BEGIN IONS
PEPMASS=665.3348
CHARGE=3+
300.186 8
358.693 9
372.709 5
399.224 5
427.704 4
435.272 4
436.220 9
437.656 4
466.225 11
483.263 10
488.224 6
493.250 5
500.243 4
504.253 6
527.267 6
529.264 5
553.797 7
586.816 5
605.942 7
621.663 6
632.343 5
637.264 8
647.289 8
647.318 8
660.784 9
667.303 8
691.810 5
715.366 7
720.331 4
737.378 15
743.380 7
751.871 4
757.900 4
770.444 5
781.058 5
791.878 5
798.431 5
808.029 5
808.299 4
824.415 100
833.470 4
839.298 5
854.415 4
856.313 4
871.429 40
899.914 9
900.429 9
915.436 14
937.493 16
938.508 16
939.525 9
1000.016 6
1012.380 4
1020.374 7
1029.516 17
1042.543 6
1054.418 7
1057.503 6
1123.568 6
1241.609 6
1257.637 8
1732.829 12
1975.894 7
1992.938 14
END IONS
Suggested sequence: KPEQPYQWLSYQEVAK (90%)
Mods: none
Calculated monoisotopic mass: 1992.9945 Da
Precursor mass error: -6.0 ppm
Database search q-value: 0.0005
Source protein: Long-chain-fatty-acid--CoA ligase 6 (Acsl6, Q91WC3)
Taxon: Mus musculus
Fragment ions: y3-NH3 300.186; b7-NH3²⁺ 427.704; b7²⁺ 436.220; b4-NH3 466.225; b4 483.263; b8²⁺ 529.264; y6 737.378; b6 743.380; y7 824.415; b7-NH3 854.415; b7 871.429; b15-H2O²⁺ 915.436; y8 937.493; a8 1029.516; b8 1057.503; y9 1123.568; b10 1257.637

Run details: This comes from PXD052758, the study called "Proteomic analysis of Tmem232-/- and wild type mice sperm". Species sampled: Mus musculus. The sample: material: sperm from caudal epididymis; time: 8 weeks old; multiplexed genotypes: Tmem232 knockout and wild type. Cleaved with trypsin. Spectrometer: timsTOF Pro. Fragment m/z values are singly charged equivalents where a charge could be assigned, and as recorded otherwise.